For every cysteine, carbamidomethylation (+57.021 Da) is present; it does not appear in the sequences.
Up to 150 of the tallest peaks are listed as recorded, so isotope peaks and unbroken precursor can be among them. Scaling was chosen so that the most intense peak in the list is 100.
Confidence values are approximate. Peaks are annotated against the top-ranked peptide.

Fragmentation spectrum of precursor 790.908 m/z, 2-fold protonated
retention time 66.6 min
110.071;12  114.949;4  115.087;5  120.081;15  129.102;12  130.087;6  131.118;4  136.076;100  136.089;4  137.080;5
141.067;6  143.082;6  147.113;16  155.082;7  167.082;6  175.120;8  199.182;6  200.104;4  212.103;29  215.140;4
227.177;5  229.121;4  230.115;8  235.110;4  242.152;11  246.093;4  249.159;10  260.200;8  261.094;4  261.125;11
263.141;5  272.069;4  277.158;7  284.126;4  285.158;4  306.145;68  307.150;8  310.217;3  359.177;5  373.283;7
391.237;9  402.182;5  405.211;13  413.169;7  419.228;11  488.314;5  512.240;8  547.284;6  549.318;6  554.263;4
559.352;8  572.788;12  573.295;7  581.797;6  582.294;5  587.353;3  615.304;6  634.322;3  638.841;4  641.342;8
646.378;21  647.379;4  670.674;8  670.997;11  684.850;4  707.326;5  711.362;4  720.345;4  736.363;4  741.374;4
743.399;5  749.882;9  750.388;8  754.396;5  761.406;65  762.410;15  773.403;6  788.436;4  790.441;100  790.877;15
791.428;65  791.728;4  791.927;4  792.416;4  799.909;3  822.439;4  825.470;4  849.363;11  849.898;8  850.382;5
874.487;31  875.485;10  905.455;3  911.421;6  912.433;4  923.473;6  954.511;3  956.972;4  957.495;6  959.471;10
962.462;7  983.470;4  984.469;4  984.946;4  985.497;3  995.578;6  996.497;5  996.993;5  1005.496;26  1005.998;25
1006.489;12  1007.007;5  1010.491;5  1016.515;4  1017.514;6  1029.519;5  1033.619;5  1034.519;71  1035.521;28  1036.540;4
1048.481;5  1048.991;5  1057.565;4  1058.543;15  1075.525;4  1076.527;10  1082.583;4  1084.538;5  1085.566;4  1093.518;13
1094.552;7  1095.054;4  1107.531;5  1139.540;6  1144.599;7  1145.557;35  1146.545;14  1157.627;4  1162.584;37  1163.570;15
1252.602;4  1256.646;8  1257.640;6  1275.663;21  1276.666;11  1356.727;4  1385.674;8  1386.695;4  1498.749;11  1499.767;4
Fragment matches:
m/z 147.113: y_1
m/z 260.200: y_2
m/z 373.283: y_3
m/z 488.314: y_4
m/z 559.352: y_5
m/z 646.378: y_6
m/z 761.406: y_7
m/z 874.487: y_8
m/z 1034.519: y_9
m/z 1162.584: y_10
m/z 581.797: y_10(2+)
m/z 1275.663: y_11
m/z 143.082: b_2
m/z 306.145: b_3
m/z 419.228: b_4
m/z 547.284: b_5
m/z 707.326: b_6
m/z 1093.518: b_10
m/z 129.102: y_1-H2O
m/z 130.087: y_1-NH3
m/z 743.399: y_7-H2O
m/z 1016.515: y_9-H2O
m/z 1017.514: y_9-NH3
m/z 1145.557: y_10-NH3
m/z 572.788: y_10-H2O(2+)
m/z 711.362: y_12-NH3(2+)
m/z 115.087: a_2
m/z 391.237: a_4
m/z 199.182: internal-LL-CO
m/z 227.177: internal-LL
m/z 229.121: internal-LN(+0.98)
m/z 235.110: internal-AY
m/z 242.152: internal-LQ
m/z 249.159: internal-YL-CO
m/z 277.158: internal-YL
m/z 402.182: internal-LQC
m/z 136.076: imm. Y
m/z 137.080: imm. Y 13C
m/z 307.150: b_3 13C
m/z 582.294: y_10(2+) 13C
m/z 647.379: y_6 13C
m/z 762.410: y_7 13C
m/z 875.485: y_8 13C
m/z 1035.521: y_9 13C
m/z 1276.666: y_11 13C
Top candidate: AAYLQCLN(+0.98)SADLLK
Probability correct: 99%
Mods: deamidation on N8
Share of listed intensity explained: 47%
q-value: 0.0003
Protein match: Myosin-8 (Myh8, P13542)
Location: 387-400
Protein's organism: Mus musculus
Measured neutral mass: 1579.801 Da
Order taken from the database: none

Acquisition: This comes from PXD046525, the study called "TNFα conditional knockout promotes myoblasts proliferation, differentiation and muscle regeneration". The specimen is from Mus musculus. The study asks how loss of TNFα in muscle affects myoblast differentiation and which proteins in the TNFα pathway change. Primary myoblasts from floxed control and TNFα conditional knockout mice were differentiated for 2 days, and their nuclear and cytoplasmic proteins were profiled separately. Recorded for this sample: material: primary myoblasts; genotype: floxed control (Tnf flox); time: 2 days differentiation; extract: nuclear protein fraction. Peptides were generated by digestion with trypsin. Fragment spectra were generated by HCD and measured on Orbitrap Exploris 480.